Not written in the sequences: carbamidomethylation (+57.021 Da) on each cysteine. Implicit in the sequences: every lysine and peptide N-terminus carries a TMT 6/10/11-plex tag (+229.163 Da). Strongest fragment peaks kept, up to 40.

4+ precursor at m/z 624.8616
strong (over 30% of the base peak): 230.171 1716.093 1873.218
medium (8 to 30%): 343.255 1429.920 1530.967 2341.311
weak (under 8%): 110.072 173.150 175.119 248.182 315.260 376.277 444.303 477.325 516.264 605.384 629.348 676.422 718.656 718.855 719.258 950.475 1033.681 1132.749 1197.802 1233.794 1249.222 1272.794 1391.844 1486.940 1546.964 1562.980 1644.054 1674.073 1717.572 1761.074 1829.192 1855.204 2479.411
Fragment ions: y1+ = 175.119, y8+ = 950.475, b5+++ = 444.303, b7+ = 1546.964, whole tag = 230.171
Suggested sequence: CIKKLTDNQTSTMIR, weak

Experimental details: The sample under study is from Homo sapiens. Sample conditions: strain: iPSC line with NKX2-1 GFP and SFTPC tdTomato reporters; material: iPSC-derived alveolar epithelial type 2 cells; genotype: doxycycline-inducible KRAS G12D in AAVS1; extract: whole proteome; tmt mix: doxycycline vs vehicle. Protein digestion was performed with trypsin. Analysis was carried out on Q Exactive HF-X. Peaks come from MaxQuant's processed lists, in which most multiply charged fragments are given as 1+.